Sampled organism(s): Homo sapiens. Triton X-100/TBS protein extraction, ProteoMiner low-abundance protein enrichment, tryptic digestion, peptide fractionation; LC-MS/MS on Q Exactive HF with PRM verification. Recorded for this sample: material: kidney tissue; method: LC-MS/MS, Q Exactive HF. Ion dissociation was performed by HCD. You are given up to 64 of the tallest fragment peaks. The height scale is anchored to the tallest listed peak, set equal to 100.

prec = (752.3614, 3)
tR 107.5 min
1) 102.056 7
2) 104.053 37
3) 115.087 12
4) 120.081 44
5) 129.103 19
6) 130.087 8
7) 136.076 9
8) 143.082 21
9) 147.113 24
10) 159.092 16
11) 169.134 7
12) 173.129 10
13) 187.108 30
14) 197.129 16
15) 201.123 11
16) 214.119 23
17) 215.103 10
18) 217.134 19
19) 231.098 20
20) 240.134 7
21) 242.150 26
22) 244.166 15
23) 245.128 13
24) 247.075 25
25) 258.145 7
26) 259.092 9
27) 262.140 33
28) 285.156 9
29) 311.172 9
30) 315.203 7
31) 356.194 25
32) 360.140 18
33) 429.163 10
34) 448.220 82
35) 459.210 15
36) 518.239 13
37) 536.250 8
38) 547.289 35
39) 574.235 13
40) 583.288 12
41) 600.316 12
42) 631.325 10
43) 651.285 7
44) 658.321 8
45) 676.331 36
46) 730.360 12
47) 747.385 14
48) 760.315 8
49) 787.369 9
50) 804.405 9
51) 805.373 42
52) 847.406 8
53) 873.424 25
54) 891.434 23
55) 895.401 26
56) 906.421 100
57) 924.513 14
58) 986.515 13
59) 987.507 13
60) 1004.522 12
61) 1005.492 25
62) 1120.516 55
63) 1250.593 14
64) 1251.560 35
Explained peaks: 147.113 is y1 +K | 262.140 is y2 +D | 448.220 is y3 +W | 547.289 is y4 +V | 676.331 is y5 +E | 805.373 is y6 +E | 906.421 is y7 +T | 1005.492 is y8 +V | 1120.516 is y9 +D | 1251.560 is y10 +M | 143.082 is b2 +AA | 242.150 is b3 +V | 356.194 is b4 +N | 600.316 is b6 +PF | 747.385 is b7 +F | 804.405 is b8 +G | 891.434 is b9 +S | 1004.522 is b10 +I | 1250.593 is b12 +MD | 129.103 is y1-H2O | 130.087 is y1-NH3 | 658.321 is y5-H2O | 583.288 is b6-NH3 | 730.360 is b7-NH3 | 873.424 is b9-H2O | 986.515 is b10-H2O | 115.087 is a2 | 173.129 is int SI-CO | 187.108 is int DV-CO | 201.123 is int SI | 214.119 is int VN | 215.103 is int DV | 217.134 is int PF-CO | 231.098 is int TE | 240.134 is int GSI-H2O | 245.128 is int PF | 247.075 is int MD | 258.145 is int GSI | 259.092 is int EE | 285.156 is int AVN | 311.172 is int VNP | 360.140 is int TEE | 459.210 is int VTEE | 536.250 is int PFFGS | 102.056 is imm E | 104.053 is imm M | 120.081 is imm F | 159.092 is imm W
Ranked matches:
1) AAVNPFFGSIMDVTEEVWDK (60%)
2) AAVNPFFGSLMDVTEEVWDK (35%)